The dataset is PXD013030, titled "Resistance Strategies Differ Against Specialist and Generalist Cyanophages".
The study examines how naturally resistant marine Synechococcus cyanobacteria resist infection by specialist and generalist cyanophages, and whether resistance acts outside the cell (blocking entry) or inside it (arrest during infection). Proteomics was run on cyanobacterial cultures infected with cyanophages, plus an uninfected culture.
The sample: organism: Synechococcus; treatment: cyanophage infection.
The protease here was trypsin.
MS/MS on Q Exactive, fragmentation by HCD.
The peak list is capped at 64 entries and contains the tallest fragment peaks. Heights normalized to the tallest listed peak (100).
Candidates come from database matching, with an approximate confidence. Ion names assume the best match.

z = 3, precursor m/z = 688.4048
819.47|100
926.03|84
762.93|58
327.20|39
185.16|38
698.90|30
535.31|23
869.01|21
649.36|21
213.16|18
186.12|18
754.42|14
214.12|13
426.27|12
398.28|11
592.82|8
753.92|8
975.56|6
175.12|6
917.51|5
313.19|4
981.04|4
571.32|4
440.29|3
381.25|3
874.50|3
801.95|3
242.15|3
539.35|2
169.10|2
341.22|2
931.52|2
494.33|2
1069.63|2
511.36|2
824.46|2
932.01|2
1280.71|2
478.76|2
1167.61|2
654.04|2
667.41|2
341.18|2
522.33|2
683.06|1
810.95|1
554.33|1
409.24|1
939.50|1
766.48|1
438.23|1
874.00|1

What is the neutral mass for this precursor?
2062.193 Da, i.e. (m/z − 1.00728) × 3.

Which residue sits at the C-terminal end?
R = arginine.

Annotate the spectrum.
169.10: PA internal; 175.12: y1; 185.16: a2; 186.12: VN-CO internal; 213.16: b2; 214.12: VN internal; 242.15: LQ internal; 313.19: VNV internal; 327.20: b3; 341.22: VLQ internal; 398.28: a4; 409.24: b4-NH3; 426.27: b4; 440.29: VLQV internal; 478.76: y8²⁺; 511.36: a5; 522.33: b5-NH3; 535.31: y9²⁺; 539.35: b5; 571.32: y5; 592.82: y10²⁺; 649.36: y11²⁺; 667.41: b6; 698.90: y12²⁺; 753.92: y13-H2O²⁺; 754.42: y13-NH3²⁺; 762.93: y13²⁺; 766.48: b7; 810.95: y14-NH3²⁺; 819.47: y14²⁺; 869.01: y15²⁺; 917.51: y16-NH3²⁺; 926.03: y16²⁺; 939.50: y8-NH3; 975.56: y17²⁺; 1167.61: y10-NH3; 1280.71: y11-NH3

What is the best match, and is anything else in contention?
{"LVNVLQVLDLTQRPAVER": 0.99}

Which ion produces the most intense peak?
That peak, m/z 819.47, is y14²⁺: the last 14 residues (LQVLDLTQRPAVER), charge 2+.